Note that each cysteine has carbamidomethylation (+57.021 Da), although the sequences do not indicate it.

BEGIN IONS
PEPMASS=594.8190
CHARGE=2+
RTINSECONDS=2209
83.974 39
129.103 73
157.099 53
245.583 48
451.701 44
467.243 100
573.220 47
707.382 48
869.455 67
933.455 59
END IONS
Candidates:
1. VGVPEM[+15.9949]AQITK, highly likely, 90%
PTMs: oxidation on M6 | Chemical formula: C51H89N13O17S | Intensity explained: 58% | Bond coverage: 3 of 10 | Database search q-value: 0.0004 | Protein: Putative zinc metalloprotease SP_0263 (SP_0263, Q97SR2) | Position in protein: 216-226 | Protein's organism: Streptococcus pneumoniae
Marked peaks: 467.243 [y8++], 129.103 [a2], 933.455 [y8], 157.099 [b2], 707.382 [y6]

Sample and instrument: The sample was obtained from Streptococcus pneumoniae TIGR4. Recorded for this sample: strain: TIGR4; material: purified 70S ribosome; genotype: wild type; extract: in-gel trypsin digest, three gel slices. Proteolytic enzyme: trypsin. Instrument | Q Exactive HF.